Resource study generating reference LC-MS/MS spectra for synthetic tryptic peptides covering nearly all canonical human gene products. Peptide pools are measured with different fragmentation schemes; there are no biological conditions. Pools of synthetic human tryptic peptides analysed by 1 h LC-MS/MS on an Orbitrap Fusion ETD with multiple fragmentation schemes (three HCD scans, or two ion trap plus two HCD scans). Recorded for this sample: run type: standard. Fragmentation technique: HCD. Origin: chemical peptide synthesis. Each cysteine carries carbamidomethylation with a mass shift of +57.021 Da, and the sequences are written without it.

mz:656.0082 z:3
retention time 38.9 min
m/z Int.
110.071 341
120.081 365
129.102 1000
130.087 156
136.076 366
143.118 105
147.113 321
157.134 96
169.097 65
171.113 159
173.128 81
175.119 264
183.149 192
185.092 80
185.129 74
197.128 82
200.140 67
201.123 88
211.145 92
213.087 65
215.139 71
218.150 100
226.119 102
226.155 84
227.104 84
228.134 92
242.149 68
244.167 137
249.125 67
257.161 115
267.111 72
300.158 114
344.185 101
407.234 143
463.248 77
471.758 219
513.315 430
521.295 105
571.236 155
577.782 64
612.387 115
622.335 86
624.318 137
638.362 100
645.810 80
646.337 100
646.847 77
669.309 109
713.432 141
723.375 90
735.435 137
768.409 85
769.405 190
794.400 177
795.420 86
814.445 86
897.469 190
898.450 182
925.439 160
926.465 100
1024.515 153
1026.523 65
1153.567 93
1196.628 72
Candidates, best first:
* KTFLSVHEVMAVENYAK - 99%
Modifications: none; Chemical formula: C89H140N22O26S; Theoretical neutral mass: 1965.0030 Da; Residues the ladder does not order: K1-V6, V12-Y15
Peak identities:
| m/z | ion |
|---|---|
| 129.102 | y1-H2O |
| 136.076 | imm(Y) |
| 120.081 | imm(F) |
| 110.071 | imm(H) |
| 147.113 | y1 |
| 471.758 | b8 2+ |
| 794.400 | y7 |
| 925.439 | y8 |
| 130.087 | y1-NH3 |
| 1024.515 | y9 |
| 407.234 | b7 2+ |
| 300.158 | internal-AVE |
| 521.295 | b9 2+ |
| 218.150 | y2 |
| 1153.567 | y10 |
| 723.375 | y6 |
| 201.123 | y2-NH3 |
| 622.335 | b11 2+ |
| 645.810 | y11 2+ |
| 463.248 | b8-NH3 2+ |
| 200.140 | y2-H2O |